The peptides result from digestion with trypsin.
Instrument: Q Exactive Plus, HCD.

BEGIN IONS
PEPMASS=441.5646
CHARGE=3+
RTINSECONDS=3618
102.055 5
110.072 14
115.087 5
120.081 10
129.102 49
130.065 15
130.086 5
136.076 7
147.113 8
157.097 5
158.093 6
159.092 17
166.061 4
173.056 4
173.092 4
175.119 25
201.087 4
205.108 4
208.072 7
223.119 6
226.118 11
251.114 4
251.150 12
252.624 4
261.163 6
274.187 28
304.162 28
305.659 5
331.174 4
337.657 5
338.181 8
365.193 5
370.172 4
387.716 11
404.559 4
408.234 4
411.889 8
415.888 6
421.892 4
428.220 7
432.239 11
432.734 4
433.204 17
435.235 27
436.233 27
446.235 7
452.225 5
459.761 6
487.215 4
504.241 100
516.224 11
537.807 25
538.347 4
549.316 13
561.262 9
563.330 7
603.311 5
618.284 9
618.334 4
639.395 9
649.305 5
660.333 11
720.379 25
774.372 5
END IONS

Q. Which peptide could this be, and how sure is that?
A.
1. IHNALNGVAEER (confidence 99%)

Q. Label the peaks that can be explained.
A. imm E (102.055); imm H (110.072); int. GV-CO (129.102); int. GV (157.097); y1-NH3+ (158.093); int. AE-CO (173.092); y1+ (175.119); int. AE (201.087); b2+ (251.150); y4++ (252.624); y2+ (304.162); b3+ (365.193); a4+ (408.234); y3+ (433.204); b4+ (436.233); y4-NH3+ (487.215); y4+ (504.241); b5+ (549.316); y5+ (603.311); y6+ (660.333); b7+ (720.379); y7+ (774.372)
Likely co-fragmented peptide: M[+15.9949]RPDWGDGDVR, charge 3, m/z 440.53; its peaks: y2+ (274.187); y4+ (446.235); b4+ (516.224); y5+ (561.262); y6+ (618.284)